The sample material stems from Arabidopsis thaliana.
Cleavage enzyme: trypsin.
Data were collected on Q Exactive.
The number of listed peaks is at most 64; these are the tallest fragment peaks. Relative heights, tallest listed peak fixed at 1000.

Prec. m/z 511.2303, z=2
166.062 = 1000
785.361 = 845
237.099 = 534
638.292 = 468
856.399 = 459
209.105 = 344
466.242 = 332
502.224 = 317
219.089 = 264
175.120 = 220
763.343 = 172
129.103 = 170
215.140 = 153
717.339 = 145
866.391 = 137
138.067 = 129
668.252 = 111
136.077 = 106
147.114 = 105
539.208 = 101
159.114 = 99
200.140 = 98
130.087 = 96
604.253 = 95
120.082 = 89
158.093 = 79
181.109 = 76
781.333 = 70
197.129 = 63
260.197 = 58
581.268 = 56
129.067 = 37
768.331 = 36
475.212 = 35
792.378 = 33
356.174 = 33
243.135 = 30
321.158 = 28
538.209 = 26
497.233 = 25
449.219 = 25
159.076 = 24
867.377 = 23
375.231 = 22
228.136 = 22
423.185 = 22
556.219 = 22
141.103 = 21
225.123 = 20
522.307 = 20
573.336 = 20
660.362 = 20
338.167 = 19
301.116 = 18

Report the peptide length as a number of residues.
Its length is 8 residues.

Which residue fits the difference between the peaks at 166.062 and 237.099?
It works out to 71.037, which fits alanine (A) (residue mass 71.037).

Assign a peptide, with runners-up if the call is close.
[Formyl]-HAFGDQYR
Estimated probability: 90%

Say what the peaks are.
120.082 immonium F, 136.077 immonium Y, 138.067 a(1), 158.093 y(1)-NH3, 166.062 b(1), 175.120 y(1), 209.105 a(2), 219.089 b(2)-H2O, 237.099 b(2), 301.116 internal GDQ, 321.158 y(2)-NH3, 356.174 a(3), 449.219 y(3)-NH3, 466.242 y(3), 502.224 prec-H2O++, 538.209 b(5)-H2O, 556.219 b(5), 581.268 y(4), 638.292 y(5), 768.331 y(6)-NH3, 785.361 y(6), 856.399 y(7)

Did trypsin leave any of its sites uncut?
None.

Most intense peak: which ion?
That peak, m/z 166.062, is b(1): the first residue (H), charge 1+.

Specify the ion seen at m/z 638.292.
m/z 638.292 is y(5): the last 5 residues (GDQYR), charge 1+.